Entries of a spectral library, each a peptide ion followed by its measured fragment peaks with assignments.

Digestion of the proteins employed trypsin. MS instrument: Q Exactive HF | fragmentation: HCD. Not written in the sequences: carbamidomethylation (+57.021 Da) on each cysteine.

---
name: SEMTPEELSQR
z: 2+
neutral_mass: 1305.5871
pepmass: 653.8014
m_z: [95.378, 95.384, 99.921, 101.071, 101.188, 102.054, 104.053, 104.059, 110.071, 114.902, 115.177, 120.081, 126.054, 129.102, 130.086, 131.117, 136.076, 147.113, 154.048, 160.078, 167.415, 171.075, 173.128, 175.118, 189.087, 201.122, 205.100, 217.057, 217.081, 226.117, 227.102, 232.076, 233.095, 242.149, 242.629, 303.100, 318.129, 330.111, 348.121, 356.143, 390.129, 390.209, 403.163, 420.712, 429.719, 431.153, 449.167, 480.240, 503.293, 536.759, 550.763, 621.312, 632.333, 642.317, 644.800, 645.300, 648.328, 661.314, 698.377, 737.893, 761.376, 771.378, 815.361, 841.406, 849.411, 858.429, 859.921, 879.442, 915.444, 959.474, 990.472, 1072.490, 1090.520, 1333.696]
ab: [35, 16, 14, 33, 14, 17, 99, 17, 25, 16, 16, 37, 18, 127, 21, 25, 27, 41, 18, 19, 18, 31, 41, 65, 144, 21, 63, 17, 385, 33, 28, 17, 119, 27, 17, 22, 16, 22, 132, 21, 23, 45, 23, 24, 269, 30, 100, 53, 53, 79, 17, 18, 76, 37, 64, 66, 32, 40, 24, 20, 66, 18, 18, 25, 20, 999, 63, 20, 59, 206, 23, 24, 130, 18]
annotation: [null, null, null, "imm(Q)", null, "imm(E)", "imm(M)", null, null, null, null, null, null, null, null, null, null, null, null, null, null, null, "internal-LS-CO", "y1+", "a2+", "internal-LS", "internal-MT-CO", null, "b2+", null, "internal-PE", null, "internal-MT", null, null, null, null, "b3-H2O+", "b3+", "internal-PEE", null, "y3+", null, "y7-H2O++", "y7++", "b4-H2O+", "b4+", "y8++", "y4+", "y9-H2O++", null, null, "y5+", null, "precursor-H2O++", "precursor-H2O++ iso1", null, null, null, null, "y6+", null, null, "y7-NH3+", null, "y7+", null, null, null, "y8+", null, null, "y9+", null]
Confidence in the match: 99%

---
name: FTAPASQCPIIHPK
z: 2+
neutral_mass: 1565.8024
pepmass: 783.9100
m_z: [110.071, 120.081, 129.102, 130.086, 138.624, 141.102, 147.113, 156.077, 169.097, 176.106, 186.124, 205.098, 216.098, 221.128, 226.154, 231.112, 235.119, 238.118, 240.134, 244.165, 249.122, 254.112, 256.129, 302.148, 327.166, 328.165, 345.202, 363.213, 366.178, 376.127, 381.223, 384.187, 417.213, 460.252, 461.286, 470.239, 488.249, 494.309, 502.752, 516.222, 540.286, 544.218, 557.277, 575.804, 606.808, 615.329, 616.317, 621.316, 624.330, 650.842, 651.339, 651.827, 659.849, 662.345, 685.333, 699.346, 703.338, 704.444, 710.378, 725.844, 726.356, 751.375, 754.355, 774.878, 775.399, 836.406, 845.364, 847.445, 863.364, 864.474, 864.648, 867.440, 868.424, 907.445, 938.473, 975.509, 976.507, 986.489, 987.475, 992.528, 1004.493, 1044.532, 1073.491, 1075.527, 1079.563, 1119.558, 1150.601, 1168.581, 1176.557, 1186.588, 1203.696, 1247.322, 1247.653, 1295.656, 1318.687, 1323.654, 1324.642, 1419.726]
ab: [21, 76, 63, 16, 12, 59, 23, 13, 89, 37, 15, 10, 13, 53, 35, 297, 38, 18, 31, 277, 55, 14, 36, 167, 10, 10, 17, 34, 18, 12, 168, 45, 14, 14, 33, 19, 23, 36, 24, 11, 61, 37, 14, 27, 13, 82, 16, 19, 999, 37, 37, 10, 329, 12, 12, 11, 16, 240, 15, 11, 15, 11, 30, 30, 20, 30, 13, 26, 22, 196, 15, 46, 12, 14, 23, 24, 32, 12, 12, 74, 140, 12, 11, 49, 214, 12, 113, 11, 12, 15, 12, 17, 368, 12, 65, 59, 42, 12]
annotation: ["imm(H)", "imm(F)", "y1-H2O+", "y1-NH3+", null, "internal-AP-CO", "y1+", null, "internal-AP", null, null, null, "internal-SQ", "a2+", "y2-H2O+", "b2-H2O+", "internal-HP", "internal-PAS-H2O", "internal-APA", "y2+", "b2+", null, "internal-PAS", "b3-H2O+", "internal-APAS", null, null, "y3-H2O+", null, "internal-SQC", "y3+", "internal-PASQ", "b4+", "a5+", "internal-PIIH", "b5-H2O+", "b5+", "y4+", null, null, "y9++", "internal-PASQC", "b6-H2O+", "y10++", null, "y11-H2O++", null, null, "y11++", "y12-H2O++", "y12-NH3++", null, "y12++", null, "b7-H2O+", null, "b7+", "y6+", "y13++", null, null, null, null, null, "precursor-NH3++", null, "b8-H2O+", "y7-NH3+", "b8+", "y7+", null, null, null, null, null, "y8-NH3+", null, null, null, "y8+", null, null, null, null, "y9+", null, "y10+", "b11-H2O+", null, "b11+", null, null, "y11+", "a12+", "y12+", "b12+", null, "y13+"]
Confidence in the match: 99%

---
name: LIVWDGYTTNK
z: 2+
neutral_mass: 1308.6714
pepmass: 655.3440
m_z: [100.112, 101.071, 110.071, 112.112, 120.081, 125.268, 127.087, 129.102, 130.065, 130.086, 132.081, 136.075, 143.117, 144.111, 147.112, 157.097, 159.092, 169.133, 171.076, 171.112, 173.129, 181.096, 185.165, 197.128, 199.180, 199.200, 201.123, 215.138, 226.117, 227.175, 243.072, 258.160, 261.155, 286.154, 299.579, 304.027, 310.212, 326.244, 362.205, 367.235, 463.250, 484.216, 520.253, 527.766, 534.788, 556.238, 557.257, 598.767, 623.314, 646.309, 683.335, 693.305, 702.357, 716.339, 754.361, 780.338, 798.361, 799.353, 908.452, 910.442, 935.420, 936.418, 967.425, 984.439, 1000.417, 1062.524, 1068.579, 1083.505, 1196.599, 1211.596]
ab: [61, 67, 62, 46, 183, 37, 91, 288, 46, 95, 59, 305, 62, 39, 166, 41, 114, 135, 42, 61, 53, 44, 78, 376, 999, 72, 90, 65, 53, 778, 49, 62, 73, 90, 42, 77, 54, 132, 118, 123, 145, 46, 63, 43, 91, 54, 50, 75, 142, 71, 316, 60, 49, 51, 55, 159, 548, 87, 64, 59, 60, 130, 75, 750, 189, 87, 62, 850, 60, 67]
annotation: [null, null, null, null, null, null, null, "y1-H2O+", null, "y1-NH3+", null, "imm(Y)", null, null, "y1+", null, "imm(W)", null, null, null, null, null, null, null, "a2+", null, null, null, null, "b2+", null, "internal-VW-CO", "y2+", "internal-VW", null, null, null, "b3+", "y3+", null, "y4+", "y8-NH3++", null, null, null, null, null, null, null, null, "y6+", null, null, null, null, null, "y7+", null, null, null, null, null, "y8-NH3+", "y8+", null, null, null, "y9+", "y10+", null]
Confidence in the match: 99%

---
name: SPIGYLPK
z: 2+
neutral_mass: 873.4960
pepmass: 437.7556
m_z: [61.040, 64.147, 69.070, 70.033, 70.066, 70.096, 72.081, 73.319, 73.428, 74.061, 76.711, 84.045, 84.081, 86.053, 86.091, 86.097, 86.139, 101.071, 101.108, 102.055, 104.053, 110.072, 113.071, 120.081, 129.102, 130.086, 136.075, 139.086, 147.112, 157.097, 157.112, 157.133, 157.199, 159.091, 167.450, 169.098, 173.128, 175.118, 181.133, 183.149, 185.092, 199.181, 201.124, 211.143, 215.138, 221.092, 226.154, 243.955, 244.142, 244.165, 244.194, 244.363, 253.092, 268.166, 270.180, 280.165, 289.154, 294.667, 296.106, 297.154, 298.176, 334.175, 345.713, 355.197, 357.249, 393.229, 394.238, 396.221, 399.168, 403.233, 405.699, 419.264, 428.749, 431.228, 447.257, 490.266, 500.253, 514.293, 516.316, 518.260, 519.274, 520.313, 544.310, 545.320, 577.333, 577.418, 587.324, 603.346, 613.335, 631.345, 648.362, 690.417, 700.386, 787.465]
ab: [11, 27, 19, 15, 776, 12, 122, 12, 11, 24, 18, 20, 144, 17, 26, 819, 13, 21, 26, 20, 12, 41, 13, 53, 193, 55, 92, 25, 139, 682, 22, 16, 12, 21, 12, 14, 26, 41, 15, 330, 476, 22, 15, 106, 11, 31, 153, 13, 22, 999, 24, 11, 11, 28, 13, 54, 13, 14, 15, 19, 57, 130, 30, 31, 91, 11, 758, 16, 12, 30, 12, 33, 48, 59, 24, 32, 17, 12, 28, 43, 11, 49, 43, 11, 719, 11, 35, 19, 33, 28, 15, 432, 11, 34]
annotation: [null, null, null, null, "imm(P)", null, null, null, null, null, null, null, "imm(K-NH3)", null, null, "imm(L/I)", null, null, "imm(K)", null, null, null, null, null, "y1-H2O+", "y1-NH3+", "imm(Y)", null, "y1+", "a2+", null, null, null, null, null, null, null, null, null, "internal-PI-CO", "b2+", null, null, "internal-PI", null, "internal-GY", "y2-H2O+", null, null, "y2+", null, null, null, "internal-PIG", "a3+", "b3-H2O+", null, null, null, null, "b3+", "internal-IGY", "y6++", "b4+", "y3+", null, "y7++", null, null, null, null, null, "precursor-H2O++", "internal-PIGY", "internal-IGYL", "a5+", "b5-H2O+", null, null, "b5+", null, "y4+", "internal-PIGYL", null, "y5+", null, null, "a6+", "b6-H2O+", "b6+", null, "y6+", null, "y7+"]
Confidence in the match: 99%